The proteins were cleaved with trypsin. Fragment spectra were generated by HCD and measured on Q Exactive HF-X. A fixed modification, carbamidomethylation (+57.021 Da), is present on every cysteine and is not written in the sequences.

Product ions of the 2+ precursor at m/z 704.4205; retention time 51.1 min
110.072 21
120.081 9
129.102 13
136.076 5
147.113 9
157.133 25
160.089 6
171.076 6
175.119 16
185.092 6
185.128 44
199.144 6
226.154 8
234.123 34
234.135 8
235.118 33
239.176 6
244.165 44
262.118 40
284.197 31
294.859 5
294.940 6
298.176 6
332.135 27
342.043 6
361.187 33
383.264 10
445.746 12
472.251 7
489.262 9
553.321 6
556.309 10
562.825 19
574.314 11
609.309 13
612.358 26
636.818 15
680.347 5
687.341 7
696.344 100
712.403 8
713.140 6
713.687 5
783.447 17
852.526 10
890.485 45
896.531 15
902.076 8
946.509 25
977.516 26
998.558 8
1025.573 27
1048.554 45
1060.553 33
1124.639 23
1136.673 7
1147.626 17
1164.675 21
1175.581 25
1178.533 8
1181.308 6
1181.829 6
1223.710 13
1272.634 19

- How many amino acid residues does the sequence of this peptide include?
  Peptide length = 13 residues.

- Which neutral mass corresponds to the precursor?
  It is 1406.826 Da, since (m/z − 1.00728) × 2 gives that value.

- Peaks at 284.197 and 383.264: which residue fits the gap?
  The distance between the peaks is 99.067, which fits the residue mass of valine (V), 99.068.

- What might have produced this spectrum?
  #1 AIVVELARPSQPK, firm

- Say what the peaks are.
  129.102: y1-H2O, 147.113: y1, 157.133: a2, 185.128: b2, 226.154: y2-H2O, 244.165: y2, 284.197: b3, 383.264: b4, 556.309: y5, 562.825: y10^2, 612.358: y11^2, 712.403: y6, 783.447: y7, 852.526: b8, 896.531: y8, 1025.573: y9, 1124.639: y10, 1136.673: a11, 1164.675: b11, 1223.710: y11
Further peaks fit a co-eluting peptide: NFVASPLAHAPER/2 at m/z 704.87, with 175.119: y1, 262.118: b2, 361.187: b3, 472.251: y4, 609.309: y5, 680.347: y6, 890.485: y8, 977.516: y9, 1048.554: y10, 1147.626: y11